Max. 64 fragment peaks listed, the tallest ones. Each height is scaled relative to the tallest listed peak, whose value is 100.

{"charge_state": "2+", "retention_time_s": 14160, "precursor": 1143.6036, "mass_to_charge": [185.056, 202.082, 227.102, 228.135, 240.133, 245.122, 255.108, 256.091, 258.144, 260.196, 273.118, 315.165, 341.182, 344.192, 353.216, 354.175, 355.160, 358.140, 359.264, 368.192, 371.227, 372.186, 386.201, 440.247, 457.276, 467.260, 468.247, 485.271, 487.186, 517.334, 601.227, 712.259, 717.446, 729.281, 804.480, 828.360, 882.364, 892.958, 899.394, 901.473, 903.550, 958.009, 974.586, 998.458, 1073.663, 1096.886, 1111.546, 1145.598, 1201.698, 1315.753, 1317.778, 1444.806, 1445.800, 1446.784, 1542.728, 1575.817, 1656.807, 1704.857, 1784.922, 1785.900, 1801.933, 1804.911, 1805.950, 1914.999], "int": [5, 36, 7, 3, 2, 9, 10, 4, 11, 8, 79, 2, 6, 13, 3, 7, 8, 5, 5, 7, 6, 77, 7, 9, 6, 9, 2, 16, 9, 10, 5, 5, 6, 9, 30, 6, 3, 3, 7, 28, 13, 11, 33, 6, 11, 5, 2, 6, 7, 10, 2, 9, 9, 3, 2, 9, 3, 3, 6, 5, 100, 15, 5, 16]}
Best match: NSAVLPEMENQVAVSSLSAVIK
Estimated probability: 99%
Other possibilities: -
Modified residues: none | Elemental formula: C98H168N26O34S | Precursor mass error: -0.5 ppm | Matched intensity: 86% | Cleavages seen: 18 of 21 | From protein: DNA mismatch repair protein Msh2 (MSH2, P43246) | Protein positions: 254-275 | Protein's organism: Homo sapiens | Observed mass: 2285.193 Da | Order not shown by the fragments: N1-S2, S18-A19, I21-K22
Identified fragments: 1801.93: y17 | 273.12: b3 | 372.19: b4 | 202.08: b2 | 974.59: y10 | 804.48: y8 | 901.47: y17 2+ | 485.27: b5 | 1915.00: y18 | 903.55: y9 | 344.19: a4 | 1073.66: y11 | 958.01: y18 2+ | 258.14: int SAV | 517.33: y5 | 1315.75: y13 | 255.11: b3-H2O | 245.12: a3 | 1445.80: y14 isotope | 467.26: b5-H2O | 1575.82: y15 | 1444.81: y14 | 487.19: int PEME | 729.28: int PEMENQ | 355.16: b4-NH3 | 260.20: y2 | 227.10: int PE | 354.18: b4-H2O | 1201.70: y12 | 457.28: a5 | 717.45: y7 | 1784.92: y17-NH3 | 371.23: int SAVL | 601.23: int PEMEN | 359.26: y3 | 358.14: int PEM | 185.06: b2-NH3 | 256.09: b3-NH3 | 892.96: y17-NH3 2+ | 1656.81: b16 | 1704.86: y16 | 228.14: int QV | 240.13: int SAV-H2O | 468.25: b5-NH3

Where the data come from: Taxon: Homo sapiens. The sample: strain: K562; treatment: none (nuclear proteome); extract: nuclear extract, FASP digest; method: label-free, SAX fractionation; fraction: SAX pH 8. Ion dissociation was performed by HCD.